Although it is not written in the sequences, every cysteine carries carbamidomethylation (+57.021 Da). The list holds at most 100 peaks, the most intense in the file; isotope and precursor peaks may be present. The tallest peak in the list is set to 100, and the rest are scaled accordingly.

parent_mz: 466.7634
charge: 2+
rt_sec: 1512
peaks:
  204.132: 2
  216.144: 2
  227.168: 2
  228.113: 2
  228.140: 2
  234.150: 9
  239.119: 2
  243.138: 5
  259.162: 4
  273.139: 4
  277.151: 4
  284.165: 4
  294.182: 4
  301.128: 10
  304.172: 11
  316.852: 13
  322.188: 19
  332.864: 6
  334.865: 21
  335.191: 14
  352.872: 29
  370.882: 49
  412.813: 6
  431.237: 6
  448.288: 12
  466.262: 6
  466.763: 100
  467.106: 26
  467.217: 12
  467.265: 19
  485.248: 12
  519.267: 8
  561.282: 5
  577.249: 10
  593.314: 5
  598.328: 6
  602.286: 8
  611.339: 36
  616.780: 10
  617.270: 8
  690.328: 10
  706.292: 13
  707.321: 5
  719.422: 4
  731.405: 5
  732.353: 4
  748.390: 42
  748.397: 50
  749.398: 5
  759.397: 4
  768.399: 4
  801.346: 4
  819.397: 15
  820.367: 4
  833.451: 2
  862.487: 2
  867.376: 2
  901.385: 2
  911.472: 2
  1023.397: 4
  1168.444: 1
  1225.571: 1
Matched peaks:
335.19 y3+
611.34 y5+
748.40 y6+
431.24 y7++
322.19 b3+
485.25 b4+
598.33 b5+
304.17 b3-H2O+
768.40 b7-H2O+
466.76 precursor++
467.27 precursor++ 13C
749.40 y6+ 13C
Peptide call: ALHYITSK, firm
Calculated monoisotopic mass: 931.5127 Da; Error: -0.5 ppm; Matched intensity: 40%; Backbone bonds with an ion: 5 of 7; Precursor neutral mass: 931.512 Da

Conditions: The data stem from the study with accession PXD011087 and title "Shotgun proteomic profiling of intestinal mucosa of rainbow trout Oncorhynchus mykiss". Material from Oncorhynchus mykiss was analysed. Experimental condition: material: posterior intestinal mucosa; treatment: mock exposure (sterile tryptic soya broth); time: 3 days post exposure; extract: FASP tryptic digest. Protein digestion was performed with trypsin. Spectrometer: TripleTOF 5600.